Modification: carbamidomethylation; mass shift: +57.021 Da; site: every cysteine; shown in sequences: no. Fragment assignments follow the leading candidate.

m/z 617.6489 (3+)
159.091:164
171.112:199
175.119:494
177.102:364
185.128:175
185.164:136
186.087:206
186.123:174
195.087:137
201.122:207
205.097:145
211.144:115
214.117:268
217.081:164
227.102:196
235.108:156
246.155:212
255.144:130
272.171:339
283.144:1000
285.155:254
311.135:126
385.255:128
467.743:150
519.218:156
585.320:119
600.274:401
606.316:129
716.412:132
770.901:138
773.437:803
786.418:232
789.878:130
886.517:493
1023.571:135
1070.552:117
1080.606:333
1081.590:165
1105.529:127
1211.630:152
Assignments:
ion	m/z
y1 +R	175.119
y2 +P	272.171
y3 +I	385.255
y6 +TMV	716.412
y7 +G	773.437
y8 +L	886.517
y9 +H	1023.571
y10 +G	1080.606
y11 +M	1211.630
y11^2+	606.316
y14^2+ +TDI	770.901
b2 +YF	311.135
y2-NH3	255.144
a2	283.144
int(LG)	171.112
int(GH)	195.087
int(IP)	211.144
int(TD)	217.081
Possible identities:
- YFTDIMGHLGTMVIPR: confident, 99%
Molecular formula: C84H131N21O22S2 | Calculated monoisotopic mass: 1849.9219 Da | Share of listed intensity explained: 55% | Taxon: Cupriavidus metallidurans | Stretches of unproven order: Y1-F2, T3-I5, T11-V13

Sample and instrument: The sample was obtained from Cupriavidus metallidurans CH34. Conditions of this sample: medium: Tris-buffered mineral salt medium with sodium gluconate. Protease: trypsin. Acquired on Orbitrap Exploris 480 with HCD.